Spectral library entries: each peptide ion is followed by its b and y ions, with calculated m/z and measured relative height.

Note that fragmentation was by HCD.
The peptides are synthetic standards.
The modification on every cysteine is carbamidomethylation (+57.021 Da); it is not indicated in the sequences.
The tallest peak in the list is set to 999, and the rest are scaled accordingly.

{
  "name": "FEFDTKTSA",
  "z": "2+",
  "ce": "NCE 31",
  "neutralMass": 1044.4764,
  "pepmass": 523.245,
  "peaks": [[898.415, 148, "y8"], [869.404, 27, "b7"], [769.373, 904, "y7"], [640.261, 14, "b5"], [622.304, 344, "y6"], [507.277, 467, "y5"], [424.187, 14, "b3"], [406.230, 228, "y4"], [385.190, 44, "y7++"], [277.118, 999, "b2"], [177.087, 100, "y2"]]
}

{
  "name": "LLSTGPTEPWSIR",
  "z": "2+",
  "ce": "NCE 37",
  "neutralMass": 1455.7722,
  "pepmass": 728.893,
  "peaks": [[1343.695, 19, "y12"], [1230.611, 384, "y11"], [1143.579, 166, "y10"], [1042.532, 399, "y9"], [985.510, 423, "y8"], [888.457, 139, "y7"], [787.410, 138, "y6"], [658.367, 999, "y5"], [572.293, 4, "y10++"], [561.314, 41, "y4"], [521.769, 13, "y9++"], [493.259, 88, "y8++"], [472.277, 7, "b5"], [375.235, 86, "y3"], [314.207, 49, "b3"], [288.203, 47, "y2"], [227.175, 287, "b2"], [175.119, 153, "y1"]]
}

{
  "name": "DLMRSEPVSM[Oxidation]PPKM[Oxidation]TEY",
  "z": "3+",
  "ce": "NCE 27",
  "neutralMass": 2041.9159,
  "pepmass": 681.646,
  "peaks": [[1162.523, 368, "b10"], [1115.475, 51, "y9"], [1015.488, 164, "b9"], [931.428, 587, "b16++"], [928.456, 453, "b8"], [881.407, 961, "y7"], [829.387, 71, "b7"], [816.383, 142, "b14++"], [784.355, 105, "y6"], [732.334, 486, "b6"], [656.302, 69, "y11++"], [603.292, 76, "b5"], [581.765, 87, "b10++"], [514.725, 48, "y8++"], [508.247, 83, "b9++"], [464.731, 76, "b8++"], [441.207, 454, "y7++"], [415.197, 345, "b7++"], [366.671, 42, "b6++"], [229.118, 127, "b2"], [182.081, 999, "y1"]]
}

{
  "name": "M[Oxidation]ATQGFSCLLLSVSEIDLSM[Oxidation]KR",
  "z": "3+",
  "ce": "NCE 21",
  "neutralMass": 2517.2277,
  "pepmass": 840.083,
  "peaks": [[1186.103, 98, "y21++"], [1150.585, 538, "y20++"], [1100.061, 644, "y19++"], [1036.032, 999, "y18++"], [1007.521, 280, "y17++"], [1007.519, 280, "y8"], [933.987, 577, "y16++"], [890.471, 98, "y15++"], [697.371, 73, "y12++"], [652.276, 86, "b6"], [640.829, 90, "y11++"], [505.208, 67, "b5"], [448.186, 275, "b4"], [320.127, 266, "b3"], [219.080, 904, "b2"], [175.119, 51, "y1"]]
}

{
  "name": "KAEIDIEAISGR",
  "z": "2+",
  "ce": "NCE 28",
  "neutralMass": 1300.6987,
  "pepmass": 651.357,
  "peaks": [[1173.611, 856, "y11"], [1102.574, 761, "y10"], [1070.573, 25, "b10"], [983.541, 100, "b9"], [973.531, 526, "y9"], [870.457, 76, "b8"], [860.447, 999, "y8"], [799.420, 126, "b7"], [745.420, 630, "y7"], [670.377, 167, "b6"], [632.336, 535, "y6"], [587.309, 29, "y11++"], [557.293, 313, "b5"], [503.294, 334, "y5"], [487.269, 7, "y9++"], [442.266, 277, "b4"], [432.257, 127, "y4"], [329.182, 267, "b3"], [319.172, 189, "y3"], [232.140, 45, "y2"], [200.139, 234, "b2"], [175.119, 72, "y1"]]
}

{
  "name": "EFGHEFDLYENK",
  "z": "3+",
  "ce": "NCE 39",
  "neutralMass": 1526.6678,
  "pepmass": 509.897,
  "peaks": [[1057.484, 24, "y8"], [975.421, 14, "b8"], [928.441, 24, "y7"], [862.337, 50, "b7"], [781.373, 40, "y6"], [747.310, 16, "b6"], [666.346, 110, "y5"], [600.241, 32, "b5"], [597.775, 9, "y9++"], [553.262, 663, "y4"], [488.214, 7, "b8++"], [471.199, 118, "b4"], [390.198, 354, "y3"], [261.156, 999, "y2"], [236.103, 11, "b4++"], [147.113, 313, "y1"]]
}

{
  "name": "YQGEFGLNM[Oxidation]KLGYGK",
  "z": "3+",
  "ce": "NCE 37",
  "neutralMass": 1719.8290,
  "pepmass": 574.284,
  "peaks": [[926.476, 147, "y8"], [812.433, 207, "y7"], [665.398, 420, "y6"], [622.329, 370, "y11++"], [548.795, 80, "y10++"], [537.303, 707, "y5"], [520.284, 85, "y9++"], [424.219, 774, "y4"], [367.198, 291, "y3"], [292.129, 568, "b2"], [204.134, 999, "y2"], [147.113, 665, "y1"]]
}

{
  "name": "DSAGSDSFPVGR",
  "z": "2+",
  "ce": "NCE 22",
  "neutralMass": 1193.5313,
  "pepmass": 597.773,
  "peaks": [[992.480, 196, "y10"], [963.405, 41, "b10"], [921.442, 977, "y9"], [864.421, 430, "y8"], [777.389, 533, "y7"], [767.284, 154, "b8"], [662.362, 383, "y6"], [620.216, 84, "b7"], [575.330, 312, "y5"], [540.259, 52, "y11++"], [533.184, 101, "b6"], [496.743, 345, "y10++"], [461.225, 32, "y9++"], [432.714, 19, "y8++"], [428.262, 999, "y4"], [418.157, 176, "b5"], [331.209, 39, "y3"], [331.125, 262, "b4"], [274.103, 105, "b3"], [232.140, 184, "y2"], [203.066, 155, "b2"], [175.119, 29, "y1"]]
}

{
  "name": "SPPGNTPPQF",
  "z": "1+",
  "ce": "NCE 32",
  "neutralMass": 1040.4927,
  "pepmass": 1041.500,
  "peaks": [[954.468, 84, "y9"], [857.415, 78, "y8"], [651.310, 25, "b7"], [589.298, 42, "y5"], [554.257, 72, "b6"], [488.250, 999, "y4"], [453.209, 25, "b5"], [391.198, 164, "y3"], [185.092, 41, "b2"]]
}

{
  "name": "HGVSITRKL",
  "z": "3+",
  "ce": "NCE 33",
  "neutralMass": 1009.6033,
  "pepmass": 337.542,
  "peaks": [[717.462, 291, "y6"], [630.430, 115, "y5"], [517.346, 999, "y4"], [494.272, 20, "b5"], [440.262, 20, "b8++"], [437.279, 14, "y8++"], [416.298, 129, "y3"], [381.188, 453, "b4"], [376.214, 47, "b7++"], [359.235, 40, "y6++"], [294.156, 465, "b3"], [260.197, 120, "y2"], [259.176, 21, "y4++"], [195.088, 675, "b2"], [132.102, 55, "y1"]]
}

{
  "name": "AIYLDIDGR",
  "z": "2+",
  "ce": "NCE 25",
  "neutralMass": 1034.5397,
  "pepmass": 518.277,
  "peaks": [[964.510, 5, "y8"], [851.426, 999, "y7"], [804.414, 2, "b7"], [688.362, 480, "y6"], [575.278, 714, "y5"], [482.759, 24, "y8++"], [461.276, 28, "b4"], [460.251, 134, "y4"], [426.217, 339, "y7++"], [348.192, 281, "b3"], [347.167, 78, "y3"], [344.685, 6, "y6++"], [288.143, 1, "y5++"], [232.140, 106, "y2"], [185.128, 349, "b2"], [175.119, 6, "y1"]]
}

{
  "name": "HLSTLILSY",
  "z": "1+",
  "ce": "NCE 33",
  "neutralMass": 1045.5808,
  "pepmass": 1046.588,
  "peaks": [[865.514, 125, "b8"], [778.482, 354, "b7"], [665.398, 954, "b6"], [552.314, 939, "b5"], [495.281, 13, "y4"], [439.230, 317, "b4"], [382.197, 17, "y3"], [338.182, 210, "b3"], [269.113, 33, "y2"], [251.150, 999, "b2"]]
}

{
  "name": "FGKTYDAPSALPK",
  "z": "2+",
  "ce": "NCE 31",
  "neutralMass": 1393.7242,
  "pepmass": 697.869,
  "peaks": [[1151.573, 191, "b11"], [1062.547, 439, "y10"], [961.499, 298, "y9"], [798.436, 207, "y8"], [683.409, 179, "y7"], [624.817, 142, "b12++"], [624.335, 104, "y12++"], [612.372, 167, "y6"], [595.824, 229, "y11++"], [434.240, 192, "b4"], [333.192, 124, "b3"], [244.166, 999, "y2"], [147.113, 298, "y1"]]
}